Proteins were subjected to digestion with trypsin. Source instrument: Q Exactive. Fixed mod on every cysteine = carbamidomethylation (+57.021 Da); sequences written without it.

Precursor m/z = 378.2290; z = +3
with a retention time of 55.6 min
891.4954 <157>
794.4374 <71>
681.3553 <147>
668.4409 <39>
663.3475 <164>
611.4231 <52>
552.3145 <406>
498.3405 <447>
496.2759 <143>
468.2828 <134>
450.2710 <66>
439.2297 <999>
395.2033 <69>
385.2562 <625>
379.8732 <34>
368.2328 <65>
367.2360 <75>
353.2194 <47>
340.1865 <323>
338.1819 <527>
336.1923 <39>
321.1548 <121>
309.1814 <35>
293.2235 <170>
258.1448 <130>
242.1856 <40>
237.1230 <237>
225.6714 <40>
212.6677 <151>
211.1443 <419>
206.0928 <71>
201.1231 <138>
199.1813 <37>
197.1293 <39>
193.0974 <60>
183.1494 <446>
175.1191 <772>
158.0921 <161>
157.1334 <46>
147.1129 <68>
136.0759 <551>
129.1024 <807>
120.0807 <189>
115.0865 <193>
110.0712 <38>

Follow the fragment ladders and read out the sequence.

The precursor ion at m/z 378.2290 carries charge 3+, so its neutral mass is 1131.665 Da.

Reading the y ions from the C-terminus, with water plus a proton (19.018) as the start:
y1 175.1191: +156.1013 = R
y2 338.1819: +163.0628 = Y
y3 439.2297: +101.0478 = T
y4 552.3145: +113.0848 = L/I
y5 681.3553: +129.0408 = E
y6 794.4374: +113.0821 = L/I
y7 891.4954: +97.0580 = P
Intact peptide (MH+) less the final y ion: 241.18 = possibly K + L/I

Together the steps give (241.18 Da)PLELTYR, with each open stretch written as its mass. Mass does not tell L from I, so L stands for either.

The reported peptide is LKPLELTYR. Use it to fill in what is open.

241.18: LK, 241.179 by calculation
Its calculated mass is 1131.665 Da, and the precursor gives 1131.665.

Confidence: 0.99
Labelled peaks: imm(Y) (136.08) | y1-17 (158.09) | y1 (175.12) | int PL-28 (183.15) | int PL (211.14) | b2 (242.19) | y2-17 (321.15) | y2 (338.18) | int PLE (340.19) | y3 (439.23) | int KPLE (468.28) | y4 (552.31) | y5-18 (663.35) | y5 (681.36) | y6 (794.44) | y7 (891.50)